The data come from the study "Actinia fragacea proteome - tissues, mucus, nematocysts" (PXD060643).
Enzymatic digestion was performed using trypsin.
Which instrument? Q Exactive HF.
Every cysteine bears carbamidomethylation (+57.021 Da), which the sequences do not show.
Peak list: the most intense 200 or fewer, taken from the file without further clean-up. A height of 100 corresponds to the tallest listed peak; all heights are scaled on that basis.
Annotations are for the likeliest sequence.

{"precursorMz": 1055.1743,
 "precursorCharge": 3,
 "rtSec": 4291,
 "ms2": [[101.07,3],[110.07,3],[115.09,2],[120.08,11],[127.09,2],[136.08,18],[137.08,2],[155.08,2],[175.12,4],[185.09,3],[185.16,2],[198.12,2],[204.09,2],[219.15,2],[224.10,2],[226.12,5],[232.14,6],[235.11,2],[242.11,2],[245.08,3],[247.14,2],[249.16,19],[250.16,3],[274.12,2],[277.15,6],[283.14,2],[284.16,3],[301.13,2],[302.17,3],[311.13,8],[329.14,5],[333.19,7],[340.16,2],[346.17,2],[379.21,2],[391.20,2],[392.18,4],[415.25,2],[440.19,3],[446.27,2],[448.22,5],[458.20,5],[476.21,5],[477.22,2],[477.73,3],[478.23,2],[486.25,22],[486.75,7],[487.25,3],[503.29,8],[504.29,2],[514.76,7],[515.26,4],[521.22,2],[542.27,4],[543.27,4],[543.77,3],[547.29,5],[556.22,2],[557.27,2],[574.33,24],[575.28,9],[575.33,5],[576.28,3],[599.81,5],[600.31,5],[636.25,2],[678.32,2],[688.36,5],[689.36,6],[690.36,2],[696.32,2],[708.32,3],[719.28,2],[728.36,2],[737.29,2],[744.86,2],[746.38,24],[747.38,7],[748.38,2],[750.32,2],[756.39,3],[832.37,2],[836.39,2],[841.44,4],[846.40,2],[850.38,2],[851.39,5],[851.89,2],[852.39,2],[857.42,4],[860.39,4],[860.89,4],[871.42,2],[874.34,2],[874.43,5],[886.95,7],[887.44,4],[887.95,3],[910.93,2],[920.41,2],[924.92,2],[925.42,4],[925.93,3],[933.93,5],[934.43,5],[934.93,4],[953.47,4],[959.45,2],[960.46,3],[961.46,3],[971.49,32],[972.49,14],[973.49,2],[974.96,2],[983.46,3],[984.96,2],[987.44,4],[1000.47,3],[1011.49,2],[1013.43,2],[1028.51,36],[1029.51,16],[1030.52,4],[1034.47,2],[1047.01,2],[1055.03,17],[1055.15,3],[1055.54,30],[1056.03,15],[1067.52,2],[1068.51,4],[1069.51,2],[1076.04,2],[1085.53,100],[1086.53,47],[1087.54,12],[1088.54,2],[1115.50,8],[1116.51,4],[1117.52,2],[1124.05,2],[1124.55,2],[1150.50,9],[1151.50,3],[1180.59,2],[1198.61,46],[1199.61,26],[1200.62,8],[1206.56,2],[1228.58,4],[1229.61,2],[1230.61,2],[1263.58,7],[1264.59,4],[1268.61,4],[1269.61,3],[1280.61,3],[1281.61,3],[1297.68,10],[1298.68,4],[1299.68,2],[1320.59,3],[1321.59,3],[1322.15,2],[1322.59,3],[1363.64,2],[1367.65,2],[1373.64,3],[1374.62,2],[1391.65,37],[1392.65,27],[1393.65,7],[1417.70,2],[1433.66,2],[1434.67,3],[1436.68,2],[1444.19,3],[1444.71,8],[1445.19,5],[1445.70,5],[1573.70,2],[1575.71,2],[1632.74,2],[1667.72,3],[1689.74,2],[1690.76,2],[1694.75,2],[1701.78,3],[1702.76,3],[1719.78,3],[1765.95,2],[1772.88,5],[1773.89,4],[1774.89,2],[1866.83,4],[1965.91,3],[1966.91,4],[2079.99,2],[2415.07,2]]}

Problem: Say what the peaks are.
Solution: y1+ (175.12) | y2+ (232.14) | y3+ (333.19) | y4+ (446.27) | y5+ (503.29) | y6+ (574.33) | y7+ (689.36) | y8+ (746.38) | y9+ (874.43) | y10+ (971.49) | y10++ (486.25) | y11+ (1028.51) | y11++ (514.76) | y12+ (1085.53) | y12++ (543.27) | y13+ (1198.61) | y13++ (599.81) | y14+ (1297.68) | y19+ (1772.88) | y19++ (886.95) | y22++ (1076.04) | y26++ (1322.15) | y28++ (1444.19) | b2+ (277.15) | b3+ (392.18) | b4+ (521.22) | b5+ (636.25) | b6+ (737.29) | b7+ (850.38) | b8+ (1013.43) | b9+ (1150.50) | b10+ (1263.58) | b11+ (1391.65) | b11++ (696.32) | b12++ (744.86) | b13+ (1575.71) | b14+ (1632.74) | b15+ (1719.78) | b15++ (860.39) | b16++ (933.93) | b17+ (1965.91) | b17++ (983.46) | b19++ (1068.51) | y8-H2O+ (728.36) | y9-NH3+ (857.42) | y10-NH3++ (477.73) | y12-H2O+ (1067.52) | y13-H2O+ (1180.59) | b6-H2O+ (719.28) | b7-H2O+ (832.37) | b11-H2O+ (1373.64) | b15-H2O+ (1701.78) | b15-NH3+ (1702.76) | b15-H2O++ (851.39) | b16-H2O++ (924.92) | b17-NH3++ (974.96) | a2+ (249.16) | a11+ (1363.64) | int(GP-CO) (127.09) | int(GP) (155.08) | int(PS) (185.09) | int(QP-CO) (198.12) | int(FV-CO) (219.15) | int(PSG-H2O) (224.10) | int(QP) (226.12) | int(SF) (235.11) | int(PSG) (242.11) | int(DE) (245.08) | int(FV) (247.14) | int(GPQ) (283.14) | int(YH) (301.13) | int(PSGS) (329.14) | int(GGPQ) (340.16) | int(HLQ) (379.21) | int(GSFV) (391.20) | int(PSGSF) (476.21) | int(TIYH) (515.26) | int(YHLQ) (542.27) | int(PSGSFV) (575.28) | Q immonium (101.07) | H immonium (110.07) | F immonium (120.08) | Y immonium (136.08) | Y immonium isotope (137.08) | a2+ isotope (250.16) | int(PSGSF) isotope (477.22) | y10-NH3++ isotope (478.23) | y10++ isotope (486.75) | y10++ 2nd isotope (487.25) | y12++ isotope (543.77) | y6+ isotope (575.33) | int(PSGSFV) isotope (576.28) | y13++ isotope (600.31) | y7+ isotope (690.36) | y8+ isotope (747.38) | y8+ 2nd isotope (748.38) | b15-H2O++ isotope (851.89) | b15-H2O++ 2nd isotope (852.39) | b15++ isotope (860.89) | y19++ isotope (887.44) | y19++ 2nd isotope (887.95) | b16-H2O++ isotope (925.42) | b16-H2O++ 2nd isotope (925.93) | b16++ isotope (934.43) | b16++ 2nd isotope (934.93) | y10+ isotope (972.49) | y10+ 2nd isotope (973.49) | y11+ isotope (1029.51) | y11+ 2nd isotope (1030.52) | y12+ isotope (1086.53) | y12+ 2nd isotope (1087.54) | y12+ 3rd isotope (1088.54) | b9+ isotope (1151.50) | y13+ isotope (1199.61) | y13+ 2nd isotope (1200.62) | b10+ isotope (1264.59) | y14+ isotope (1298.68) | y14+ 2nd isotope (1299.68) | b11+ isotope (1392.65) | b11+ 2nd isotope (1393.65) | y19+ isotope (1773.89) | y19+ 2nd isotope (1774.89) | b17+ isotope (1966.91)

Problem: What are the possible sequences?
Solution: YLDEDTIYHLQPSGSFVIGGPQGDAGLTGR (probable, 90%)